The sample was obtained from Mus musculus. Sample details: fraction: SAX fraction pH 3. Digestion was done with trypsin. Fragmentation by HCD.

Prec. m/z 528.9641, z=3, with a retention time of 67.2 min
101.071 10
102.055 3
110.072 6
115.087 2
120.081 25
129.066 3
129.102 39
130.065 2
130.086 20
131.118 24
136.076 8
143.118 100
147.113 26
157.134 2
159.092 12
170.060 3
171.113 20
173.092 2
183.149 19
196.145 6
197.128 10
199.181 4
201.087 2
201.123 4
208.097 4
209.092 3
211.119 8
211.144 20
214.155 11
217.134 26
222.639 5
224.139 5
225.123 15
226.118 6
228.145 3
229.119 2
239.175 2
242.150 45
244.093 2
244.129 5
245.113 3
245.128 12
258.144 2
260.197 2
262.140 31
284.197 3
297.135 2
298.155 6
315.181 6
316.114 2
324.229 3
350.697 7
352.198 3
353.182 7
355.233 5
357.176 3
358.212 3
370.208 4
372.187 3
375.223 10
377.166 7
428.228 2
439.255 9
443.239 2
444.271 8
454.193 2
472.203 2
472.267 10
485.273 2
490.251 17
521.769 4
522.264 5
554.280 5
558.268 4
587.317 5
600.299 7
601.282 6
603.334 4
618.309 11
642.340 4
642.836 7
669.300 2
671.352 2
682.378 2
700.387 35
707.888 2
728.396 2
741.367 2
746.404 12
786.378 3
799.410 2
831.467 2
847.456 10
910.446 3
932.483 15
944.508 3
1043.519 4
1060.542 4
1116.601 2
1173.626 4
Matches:
- GLLQLQWKQDLDK	99%
Modified residues: none
Chemical formula: C72H117N19O21
Calculated mass: 1583.8671 Da
Backbone bonds with an ion: 11 of 12
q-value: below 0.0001
Precursor neutral mass: 1583.870 Da
Peak annotations: a2 = 143.118, y1-H2O = 129.102, y2 = 262.140, y1 = 147.113, b2 = 171.113, y1-NH3 = 130.086, y4 = 490.251, y7 = 932.483, y6 = 746.404, imm. W = 159.092, y5 = 618.309, imm. Q = 101.071, y3 = 375.223, y10-NH3++ = 642.836, y5-H2O = 600.299, y5-NH3 = 601.282, y2-H2O = 244.129, y8-NH3++ = 522.264, LLQ internal = 355.233, y9++ = 587.317, y10-H2O++ = 642.340, y9 = 1173.626, y8-NH3 = 1043.519, y8-H2O++ = 521.769, QLQ internal = 370.208, WKQD internal = 558.268, y8 = 1060.542, y2-NH3 = 245.113, KQD internal = 372.187, b3 = 284.197, QDL internal = 357.176, QWK internal = 443.239, QDLD internal = 472.203, LQW internal = 428.228, y6-H2O = 728.396, y11++ = 707.888, KQDL internal = 485.273
Probably mixed in: LPFPIIDDK, 2+, precursor 529.30. Ions: b2 = 211.144, b3 = 358.212, y3 = 377.166, y5 = 603.334, y6 = 700.387, y7 = 847.456, y8 = 944.508